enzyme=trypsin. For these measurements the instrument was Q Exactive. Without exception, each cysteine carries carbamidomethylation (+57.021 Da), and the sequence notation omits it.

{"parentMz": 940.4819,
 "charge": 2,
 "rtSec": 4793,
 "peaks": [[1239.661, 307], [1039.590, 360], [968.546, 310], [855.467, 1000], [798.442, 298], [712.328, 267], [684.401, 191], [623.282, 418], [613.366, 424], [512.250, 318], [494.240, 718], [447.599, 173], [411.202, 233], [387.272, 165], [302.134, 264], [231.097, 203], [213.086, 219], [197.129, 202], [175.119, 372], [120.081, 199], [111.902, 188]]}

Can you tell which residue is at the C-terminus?
The residue is arginine (R).

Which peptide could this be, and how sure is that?
[Gln->pyro-Glu]-QWLTEAEALGNAPELVR
Estimated confidence: very high

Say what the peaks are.
175.119 is y1 | 213.086 is int TE-H2O | 231.097 is int TE | 302.134 is int TEA | 387.272 is y3 | 411.202 is b3 | 494.240 is b4-H2O | 512.250 is b4 | 613.366 is y5 | 623.282 is b5-H2O | 684.401 is y6 | 712.328 is b6 | 798.442 is y7 | 855.467 is y8 | 968.546 is y9 | 1039.590 is y10 | 1239.661 is y12

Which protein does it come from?
Protein Thf1 (thf1, Q31MY4), residues 112 to 128.

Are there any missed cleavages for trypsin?
Zero missed sites.

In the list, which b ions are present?
b3, b4 and b6.